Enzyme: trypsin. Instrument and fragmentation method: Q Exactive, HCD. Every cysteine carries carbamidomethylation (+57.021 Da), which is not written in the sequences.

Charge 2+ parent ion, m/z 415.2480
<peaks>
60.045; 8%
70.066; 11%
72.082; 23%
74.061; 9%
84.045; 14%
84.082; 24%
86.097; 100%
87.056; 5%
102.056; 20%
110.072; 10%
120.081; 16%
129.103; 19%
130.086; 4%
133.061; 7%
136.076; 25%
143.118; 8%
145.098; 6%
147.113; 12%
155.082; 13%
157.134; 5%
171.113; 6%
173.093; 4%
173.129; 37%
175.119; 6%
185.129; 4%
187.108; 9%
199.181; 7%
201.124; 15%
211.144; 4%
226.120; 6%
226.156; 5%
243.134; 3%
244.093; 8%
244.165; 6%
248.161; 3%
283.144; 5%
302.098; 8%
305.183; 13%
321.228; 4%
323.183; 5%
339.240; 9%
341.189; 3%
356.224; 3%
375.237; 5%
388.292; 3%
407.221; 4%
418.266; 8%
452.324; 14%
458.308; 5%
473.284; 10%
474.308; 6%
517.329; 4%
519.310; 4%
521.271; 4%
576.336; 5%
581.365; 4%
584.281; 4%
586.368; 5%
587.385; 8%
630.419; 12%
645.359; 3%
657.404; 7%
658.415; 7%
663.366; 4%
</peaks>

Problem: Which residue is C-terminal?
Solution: R, arginine.

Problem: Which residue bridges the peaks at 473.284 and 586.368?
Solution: With a residue mass of 113.084, leucine or isoleucine (L/I) matches the gap of 113.084.

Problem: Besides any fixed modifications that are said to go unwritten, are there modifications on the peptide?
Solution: The answer is no.

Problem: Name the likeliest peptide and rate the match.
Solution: ATALANLR
Match confidence: 95%
Lower-ranked matches: none in contention

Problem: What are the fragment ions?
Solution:
m/z 175.119: y1
m/z 473.284: y4
m/z 586.368: y5
m/z 657.404: y6
m/z 173.093: b2
m/z 155.082: b2-H2O
m/z 226.120: b3-H2O
m/z 145.098: a2
m/z 74.061: immonium T
m/z 86.097: immonium L/I
m/z 87.056: immonium N